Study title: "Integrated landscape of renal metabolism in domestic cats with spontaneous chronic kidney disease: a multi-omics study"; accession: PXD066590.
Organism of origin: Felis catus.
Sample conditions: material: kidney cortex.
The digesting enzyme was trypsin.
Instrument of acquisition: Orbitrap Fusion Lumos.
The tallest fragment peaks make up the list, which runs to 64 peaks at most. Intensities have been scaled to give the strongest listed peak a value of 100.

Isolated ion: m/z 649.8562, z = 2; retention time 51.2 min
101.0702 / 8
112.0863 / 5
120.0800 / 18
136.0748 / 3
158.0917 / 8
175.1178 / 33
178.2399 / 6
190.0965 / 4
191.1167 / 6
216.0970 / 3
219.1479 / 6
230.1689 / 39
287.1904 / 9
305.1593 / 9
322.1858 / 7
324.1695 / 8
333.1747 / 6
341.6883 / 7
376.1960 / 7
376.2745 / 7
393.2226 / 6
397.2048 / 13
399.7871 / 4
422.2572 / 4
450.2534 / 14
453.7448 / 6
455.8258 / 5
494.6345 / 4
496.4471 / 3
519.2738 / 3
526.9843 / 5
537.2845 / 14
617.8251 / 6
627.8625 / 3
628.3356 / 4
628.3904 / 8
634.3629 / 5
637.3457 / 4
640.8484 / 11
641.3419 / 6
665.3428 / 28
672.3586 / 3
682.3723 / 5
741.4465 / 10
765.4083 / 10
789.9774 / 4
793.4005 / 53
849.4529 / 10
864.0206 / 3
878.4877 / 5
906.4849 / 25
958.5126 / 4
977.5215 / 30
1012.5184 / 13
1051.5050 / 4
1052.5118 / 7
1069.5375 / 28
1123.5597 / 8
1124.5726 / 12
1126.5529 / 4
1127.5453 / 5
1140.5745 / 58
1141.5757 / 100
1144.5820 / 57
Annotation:
* 175.1178 = y1
* 322.1858 = y2
* 393.2226 = y3
* 634.3629 = y5
* 849.4529 = y7
* 1012.5184 = y8
* 287.1904 = b1
* 450.2534 = b2
* 537.2845 = b3
* 665.3428 = b4
* 793.4005 = b5
* 906.4849 = b6
* 977.5215 = b7
* 158.0917 = y1-NH3
* 305.1593 = y2-NH3
* 376.1960 = y3-NH3
* 519.2738 = b3-H2O
* 422.2572 = a2
* 637.3457 = a4
* 765.4083 = a5
* 878.4877 = a6
* 640.8484 = precursor-H2O(2+)
* 641.3419 = precursor-NH3(2+)
* 216.0970 = SQ internal
* 101.0702 = immonium Q
* 112.0863 = immonium R-NH3
* 120.0800 = immonium F
* 136.0748 = immonium Y
* 230.1689 = whole tag
Proposed peptide: [TMT6plex]-GYSQQLAFR (0.99)
Mods: a TMT 6/10/11-plex tag on the N-terminus; Error: -0.3 ppm; Intensity explained: 48%